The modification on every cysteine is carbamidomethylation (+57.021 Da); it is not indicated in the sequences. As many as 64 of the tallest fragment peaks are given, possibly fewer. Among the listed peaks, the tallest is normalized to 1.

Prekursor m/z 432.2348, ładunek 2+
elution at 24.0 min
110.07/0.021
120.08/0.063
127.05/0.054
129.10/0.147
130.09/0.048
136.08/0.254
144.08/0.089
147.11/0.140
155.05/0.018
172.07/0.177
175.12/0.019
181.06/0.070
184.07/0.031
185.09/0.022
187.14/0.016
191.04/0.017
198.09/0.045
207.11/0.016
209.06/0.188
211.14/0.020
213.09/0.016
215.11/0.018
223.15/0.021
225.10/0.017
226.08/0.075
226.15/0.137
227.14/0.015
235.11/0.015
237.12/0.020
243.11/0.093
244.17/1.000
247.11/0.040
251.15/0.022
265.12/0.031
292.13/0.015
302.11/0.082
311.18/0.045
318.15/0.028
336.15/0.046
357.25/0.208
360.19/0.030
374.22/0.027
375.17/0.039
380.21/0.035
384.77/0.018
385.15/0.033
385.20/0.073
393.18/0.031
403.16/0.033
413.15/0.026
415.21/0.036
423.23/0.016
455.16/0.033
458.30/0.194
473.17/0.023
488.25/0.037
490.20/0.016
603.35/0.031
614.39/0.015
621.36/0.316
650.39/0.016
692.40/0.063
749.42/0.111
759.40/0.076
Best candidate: NGAYTLPK
Match confidence: very high, 99%
Modifications: none
Error: +0.2 ppm
Bonds covered: 7 of 7
Fragment assignments:
m/z 129.10: y1-H2O
m/z 130.09: y1-NH3
m/z 136.08: immonium Y
m/z 144.08: a2
m/z 147.11: y1
m/z 155.05: b2-NH3
m/z 172.07: b2
m/z 207.11: AY-CO internal
m/z 211.14: LP internal
m/z 215.11: a3
m/z 225.10: b3-H2O
m/z 226.08: b3-NH3
m/z 226.15: y2-H2O
m/z 227.14: y2-NH3
m/z 235.11: AY internal
m/z 237.12: YT-CO internal
m/z 243.11: b3
m/z 244.17: y2
m/z 247.11: YT-H2O internal
m/z 265.12: YT internal
m/z 292.13: GAY internal
m/z 311.18: y5^2
m/z 318.15: AYT-H2O internal
m/z 336.15: AYT internal
m/z 357.25: y3
m/z 393.18: GAYT internal
m/z 423.23: parent-H2O^2
m/z 458.30: y4
m/z 490.20: b5-NH3
m/z 603.35: y5-H2O
m/z 621.36: y5
m/z 692.40: y6
m/z 749.42: y7

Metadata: Conditions of this sample: run type: standard. Ion dissociation was performed by HCD. The sample consists of synthetic peptides.